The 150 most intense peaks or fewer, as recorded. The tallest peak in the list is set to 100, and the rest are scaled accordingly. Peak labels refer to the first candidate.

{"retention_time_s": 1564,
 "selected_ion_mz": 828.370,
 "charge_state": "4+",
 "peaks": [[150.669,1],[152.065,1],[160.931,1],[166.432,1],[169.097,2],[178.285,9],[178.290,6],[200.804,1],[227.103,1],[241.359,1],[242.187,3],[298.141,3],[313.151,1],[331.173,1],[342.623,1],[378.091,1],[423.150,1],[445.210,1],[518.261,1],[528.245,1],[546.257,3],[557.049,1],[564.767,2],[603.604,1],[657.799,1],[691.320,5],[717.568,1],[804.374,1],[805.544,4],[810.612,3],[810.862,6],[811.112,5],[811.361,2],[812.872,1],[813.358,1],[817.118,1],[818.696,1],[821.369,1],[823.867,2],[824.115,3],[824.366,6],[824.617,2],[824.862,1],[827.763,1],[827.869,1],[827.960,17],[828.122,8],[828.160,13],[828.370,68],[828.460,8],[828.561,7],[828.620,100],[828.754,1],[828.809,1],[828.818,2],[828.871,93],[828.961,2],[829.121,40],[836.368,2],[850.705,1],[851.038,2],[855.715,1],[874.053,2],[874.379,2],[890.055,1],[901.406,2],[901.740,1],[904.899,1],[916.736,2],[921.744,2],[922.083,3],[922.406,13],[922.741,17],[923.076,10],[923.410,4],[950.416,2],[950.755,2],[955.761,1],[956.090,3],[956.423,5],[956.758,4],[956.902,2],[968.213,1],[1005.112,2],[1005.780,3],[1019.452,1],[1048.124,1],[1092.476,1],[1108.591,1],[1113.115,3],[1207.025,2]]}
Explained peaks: y6 691.320 | y11^2+ 564.767 | y13^2+ +GE 657.799 | y16^2+ +YGH 836.368 | y17^2+ +H 904.899 | y17^3+ 603.604 | y25^3+ 890.055 | y26^3+ +P 922.406 | y27^3+ +T 956.090 | y28^3+ +F 1005.112 | y29^3+ +E 1048.124 | y30^4+ +P 810.612 | b2 +AP 169.097 | b3 +E 298.141 | b4 +F 445.210 | b5 +T 546.257 | b25^3+ 874.053 | y16-CH4SO^2+ 804.374 | b5-H2O 528.245 | a5 518.261 | parent-H2O^4+ 823.867 | parent-NH3^4+ 824.115 | parent^4+ 828.370 | internal-PSQ 313.151 | y30^4+ 13C 810.862 | y30^4+ 13C2 811.112 | y30^4+ 13C3 811.361 | parent-NH3^4+ 13C 824.366 | parent-NH3^4+ 13C2 824.617 | parent-NH3^4+ 13C3 824.862 | parent^4+ 13C 828.620 | y26^3+ 13C 922.741 | y26^3+ 13C2 923.076 | y26^3+ 13C3 923.410 | y27^3+ 13C 956.423 | y27^3+ 13C2 956.758
Peptide candidates:
  APEFTPSQTEEGDLHYGHGEAGTHAPGM(ox)SQR, probability 0.90
Modified residues: oxidation on M28 | Monoisotopic mass: 3309.4381 Da | Bonds covered: 11 of 30 | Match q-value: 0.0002 | From protein: Hydrogenase maturation factor HypB (hypB, P0AAN3) | Residues: 45-75 | Organism: Escherichia coli | Precursor neutral mass: 3309.451 Da | Residues whose order the peaks leave open: S7-L14, Y16-H18, G19-E20, A21-A25, P26-R31

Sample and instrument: The biological source of the sample is Escherichia coli. Experimental condition: fraction: peptide SEC fraction 7. Protease for the digest: trypsin. MS instrument: Orbitrap Fusion Lumos | fragmentation: HCD.